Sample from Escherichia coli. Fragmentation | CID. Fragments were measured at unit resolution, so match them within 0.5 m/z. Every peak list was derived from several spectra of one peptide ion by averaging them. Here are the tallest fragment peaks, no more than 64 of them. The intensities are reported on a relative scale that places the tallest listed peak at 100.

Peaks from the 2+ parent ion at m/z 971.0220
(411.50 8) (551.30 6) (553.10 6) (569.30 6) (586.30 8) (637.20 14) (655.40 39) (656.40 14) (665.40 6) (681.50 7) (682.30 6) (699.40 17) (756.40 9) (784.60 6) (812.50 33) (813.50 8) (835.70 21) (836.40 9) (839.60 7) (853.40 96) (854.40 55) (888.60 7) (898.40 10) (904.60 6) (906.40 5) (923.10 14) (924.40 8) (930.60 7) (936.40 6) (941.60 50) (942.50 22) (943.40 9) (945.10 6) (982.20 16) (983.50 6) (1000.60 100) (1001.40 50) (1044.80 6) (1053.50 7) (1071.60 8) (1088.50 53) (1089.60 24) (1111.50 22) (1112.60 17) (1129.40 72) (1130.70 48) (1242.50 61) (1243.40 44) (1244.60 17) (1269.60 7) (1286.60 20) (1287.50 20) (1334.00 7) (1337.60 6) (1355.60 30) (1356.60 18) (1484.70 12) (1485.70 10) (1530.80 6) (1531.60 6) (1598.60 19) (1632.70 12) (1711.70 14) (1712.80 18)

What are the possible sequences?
{"TKLNELLEFPTPFTYK": "almost certain"}

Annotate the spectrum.
655.40 is y5; 756.40 is y6; 853.40 is y7; 1000.60 is y8; 1129.40 is y9; 1242.50 is y10; 1355.60 is y11; 1484.70 is y12; 1598.60 is y13; 1711.70 is y14; 586.30 is b5; 699.40 is b6; 812.50 is b7; 941.60 is b8; 1088.50 is b9; 1286.60 is b11; 1530.80 is b13; 637.20 is y5-18; 836.40 is y7-17; 983.50 is y8-17; 1111.50 is y9-18; 1337.60 is y11-18; 569.30 is b5-17; 681.50 is b6-18; 924.40 is b8-17; 1071.60 is b9-17; 1269.60 is b11-17; 784.60 is a7; 656.40 is y5 13C; 813.50 is b7 13C; 854.40 is y7 13C; 942.50 is b8 13C; 1001.40 is y8 13C; 1089.60 is b9 13C; 1112.60 is y9-18 13C; 1243.40 is y10 13C; 1287.50 is b11 13C; 1356.60 is y11 13C; 1485.70 is y12 13C; 1712.80 is y14 13C

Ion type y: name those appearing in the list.
y5, y6, y7, y8, y9, y10, y11, y12, y13 and y14.

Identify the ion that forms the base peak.
m/z 1000.60 = y8; the last 8 residues (FPTPFTYK), charge 1+.